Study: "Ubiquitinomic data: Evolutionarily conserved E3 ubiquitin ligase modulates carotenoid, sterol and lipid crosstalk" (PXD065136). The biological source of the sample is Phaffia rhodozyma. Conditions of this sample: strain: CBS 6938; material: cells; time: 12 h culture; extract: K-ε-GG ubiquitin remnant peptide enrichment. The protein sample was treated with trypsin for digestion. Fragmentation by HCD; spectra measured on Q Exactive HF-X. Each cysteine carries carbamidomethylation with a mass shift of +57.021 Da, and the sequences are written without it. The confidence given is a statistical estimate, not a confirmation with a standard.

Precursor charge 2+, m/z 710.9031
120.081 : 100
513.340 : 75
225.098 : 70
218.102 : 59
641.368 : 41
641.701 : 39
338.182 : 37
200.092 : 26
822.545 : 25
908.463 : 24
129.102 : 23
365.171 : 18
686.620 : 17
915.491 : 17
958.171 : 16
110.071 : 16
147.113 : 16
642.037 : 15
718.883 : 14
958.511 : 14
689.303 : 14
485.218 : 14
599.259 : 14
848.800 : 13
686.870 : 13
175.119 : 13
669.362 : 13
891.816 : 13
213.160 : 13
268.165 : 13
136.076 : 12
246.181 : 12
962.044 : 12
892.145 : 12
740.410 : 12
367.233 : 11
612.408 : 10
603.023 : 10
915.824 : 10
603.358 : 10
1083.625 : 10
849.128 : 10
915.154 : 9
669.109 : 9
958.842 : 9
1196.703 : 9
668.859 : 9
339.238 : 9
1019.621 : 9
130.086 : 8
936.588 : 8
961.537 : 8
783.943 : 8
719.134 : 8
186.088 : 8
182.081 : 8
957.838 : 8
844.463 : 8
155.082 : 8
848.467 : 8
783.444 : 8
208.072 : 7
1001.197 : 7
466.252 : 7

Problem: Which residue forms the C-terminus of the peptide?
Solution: Lysine, written K.

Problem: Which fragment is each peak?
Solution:
110.071  imm H
129.102  y(1)-H2O
130.086  y(1)-NH3
147.113  y(1)
225.098  b(2)
246.181  y(2)
268.165  PGL internal
338.182  b(3)
367.233  IVPG internal
485.218  b(4)
513.340  y(5)
599.259  b(5)
612.408  y(6)
822.545  y(8)
844.463  b(8)-CH4SO
908.463  b(8)
936.588  y(9)
1019.621  y(10)-CH4SO
1083.625  y(10)
1196.703  y(11)

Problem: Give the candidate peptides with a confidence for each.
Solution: SHLM[Oxidation]NPIVPGLVK
Confidence: confident